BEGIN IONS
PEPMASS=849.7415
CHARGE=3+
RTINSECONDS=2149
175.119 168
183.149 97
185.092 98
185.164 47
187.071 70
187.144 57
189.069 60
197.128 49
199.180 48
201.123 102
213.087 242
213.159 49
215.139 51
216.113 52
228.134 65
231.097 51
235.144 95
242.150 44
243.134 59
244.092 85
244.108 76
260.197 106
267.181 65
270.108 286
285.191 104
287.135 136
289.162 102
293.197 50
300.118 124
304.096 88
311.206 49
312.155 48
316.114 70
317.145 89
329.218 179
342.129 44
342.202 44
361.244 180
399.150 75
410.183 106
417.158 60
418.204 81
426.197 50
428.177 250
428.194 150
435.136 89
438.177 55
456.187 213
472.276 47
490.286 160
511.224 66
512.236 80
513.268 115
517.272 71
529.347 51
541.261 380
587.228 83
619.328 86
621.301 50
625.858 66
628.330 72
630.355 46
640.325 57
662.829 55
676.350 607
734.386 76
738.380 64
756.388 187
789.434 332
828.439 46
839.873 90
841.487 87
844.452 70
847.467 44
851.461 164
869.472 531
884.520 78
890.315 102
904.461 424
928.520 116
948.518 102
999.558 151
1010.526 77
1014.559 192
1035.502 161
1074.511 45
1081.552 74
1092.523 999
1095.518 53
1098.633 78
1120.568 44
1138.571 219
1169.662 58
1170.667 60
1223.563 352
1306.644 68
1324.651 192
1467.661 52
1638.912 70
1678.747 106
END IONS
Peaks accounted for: y2 260.197 | y3 361.244 | y4 490.286 | y5 619.328 | y6 676.350 | y7 789.434 | y8 904.461 | y9 1035.502 | y10 1092.523 | y11 1223.563 | y15 1678.747 | y15 2+ 839.873 | b3 329.218 | b6 628.330 | b7 756.388 | b8 869.472 | b10 1081.552 | b11 1138.571 | b12 1324.651 | b12 2+ 662.829 | y4-H2O 472.276 | y10-H2O 1074.511 | b3-H2O 311.206 | b7-H2O 738.380 | b8-H2O 851.461 | b9-H2O 948.518 | b11-H2O 1120.568 | b12-H2O 1306.644 | PS internal 185.092 | GE internal 187.071 | TI-CO internal 187.144 | MG internal 189.069 | VP internal 197.128 | TV internal 201.123 | PD internal 213.087 | TI internal 215.139 | GW-CO internal 216.113 | ET internal 231.097 | QI internal 242.150 | DQ internal 244.092 | GW internal 244.108 | PDG internal 270.108 | PSD internal 300.118 | GMD internal 304.096 | GEE internal 316.114 | GEET internal 417.158 | PSDQ internal 428.177 | MGMD internal 435.136 | PDGW internal 456.187 | PSDQI internal 541.261 | PDGWM internal 587.228
Peptide call: KTVPSDQIPDGWMGMDIGEETIK, probability 0.99
Formula: C110H175N27O38S2
Calculated mass: 2546.2033 Da
Explained intensity: 69%
Bonds covered: 16 of 22
From protein: Phosphoglycerate kinase (pgk, A3DBQ0)
Order not shown by the fragments: K1-V3, P4-D6, P9-D10, I22-K23

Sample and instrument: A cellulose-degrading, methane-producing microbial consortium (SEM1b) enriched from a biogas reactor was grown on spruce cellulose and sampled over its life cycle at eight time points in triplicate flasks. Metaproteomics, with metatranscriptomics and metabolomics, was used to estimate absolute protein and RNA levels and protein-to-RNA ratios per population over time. The sample: organism: SEM1b microbial consortium (Ruminiclostridium thermocellum, Coprothermobacter proteolyticus, Methanothermobacter thermautotrophicus and others); material: cells from culture; medium: spruce cellulose medium; time: 13 h. Digestion was done with trypsin. Setup: Q Exactive, HCD.